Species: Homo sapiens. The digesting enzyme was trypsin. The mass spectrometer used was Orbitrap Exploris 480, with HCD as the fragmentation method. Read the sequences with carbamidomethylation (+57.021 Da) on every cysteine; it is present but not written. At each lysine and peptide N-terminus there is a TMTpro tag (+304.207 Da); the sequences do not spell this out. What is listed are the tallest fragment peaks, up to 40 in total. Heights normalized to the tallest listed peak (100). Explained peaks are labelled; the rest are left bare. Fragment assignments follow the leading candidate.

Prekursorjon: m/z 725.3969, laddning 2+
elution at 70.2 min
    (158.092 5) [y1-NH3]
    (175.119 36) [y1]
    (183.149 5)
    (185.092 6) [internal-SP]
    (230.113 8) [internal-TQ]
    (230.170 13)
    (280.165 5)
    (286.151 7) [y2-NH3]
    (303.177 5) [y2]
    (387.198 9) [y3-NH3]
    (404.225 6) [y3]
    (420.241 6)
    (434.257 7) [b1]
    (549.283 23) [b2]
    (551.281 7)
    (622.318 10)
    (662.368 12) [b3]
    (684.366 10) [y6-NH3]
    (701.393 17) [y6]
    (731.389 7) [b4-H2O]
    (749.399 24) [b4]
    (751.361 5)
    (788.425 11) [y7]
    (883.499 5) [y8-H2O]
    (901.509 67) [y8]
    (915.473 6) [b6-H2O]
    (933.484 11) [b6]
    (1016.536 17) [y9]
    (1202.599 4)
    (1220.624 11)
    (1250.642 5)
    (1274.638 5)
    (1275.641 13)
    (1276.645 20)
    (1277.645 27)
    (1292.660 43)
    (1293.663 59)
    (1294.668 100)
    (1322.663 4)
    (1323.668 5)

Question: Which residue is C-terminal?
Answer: Arginine, written R.

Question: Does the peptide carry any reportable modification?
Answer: No modification to report.

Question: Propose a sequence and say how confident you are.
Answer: EDLSPSITQR [0.99]

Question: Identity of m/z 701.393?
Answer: The ion at m/z 701.393 is y6, corresponding to the last 6 residues (PSITQR), charge 1+.

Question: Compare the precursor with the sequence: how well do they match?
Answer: m/z (calc) = 725.3971; error = -0.2 ppm.

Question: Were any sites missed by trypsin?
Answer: Zero missed sites.

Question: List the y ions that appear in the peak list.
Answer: y1, y2, y3, y6, y7, y8 and y9.